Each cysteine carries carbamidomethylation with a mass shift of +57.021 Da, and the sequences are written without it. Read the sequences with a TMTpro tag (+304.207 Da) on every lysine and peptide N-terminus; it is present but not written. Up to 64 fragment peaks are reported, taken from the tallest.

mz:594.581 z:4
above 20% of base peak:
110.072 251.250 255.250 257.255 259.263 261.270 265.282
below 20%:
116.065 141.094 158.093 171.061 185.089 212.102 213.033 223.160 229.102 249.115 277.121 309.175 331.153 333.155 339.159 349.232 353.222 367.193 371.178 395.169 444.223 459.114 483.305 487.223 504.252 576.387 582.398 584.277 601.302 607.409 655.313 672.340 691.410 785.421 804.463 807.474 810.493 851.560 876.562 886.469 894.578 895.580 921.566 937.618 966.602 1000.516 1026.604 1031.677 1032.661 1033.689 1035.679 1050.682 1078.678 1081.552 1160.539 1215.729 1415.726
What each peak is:
504.252  y5
601.302  y6
672.340  y7
785.421  y8
886.469  y9
1000.516  y10
1160.539  y11
851.560  b2
483.305  b3++
1078.678  b4
1215.729  b5
158.093  y1-NH3
487.223  y5-NH3
584.277  y6-NH3
655.313  y7-NH3
1050.682  a4
110.072  immonium H
Best hit: KNNIHCNTIAPNAGSR
Assignment confidence: fairly confident, 90%
Chemical formula: C87[13C]14H169N29[15N]4O30S
Explained intensity: 17%
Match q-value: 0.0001
Stretches of unproven order: K1-N2, N12-R16

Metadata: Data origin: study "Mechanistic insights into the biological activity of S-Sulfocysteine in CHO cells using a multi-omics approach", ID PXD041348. Source species: Cricetulus griseus. Recorded for this sample: run type: fraction series; strain: CHO-K1 GS; material: cells; extract: tryptic peptides, high pH reversed-phase fraction; fraction: fraction 4. The peptides result from digestion with trypsin. MS instrument: timsTOF Pro.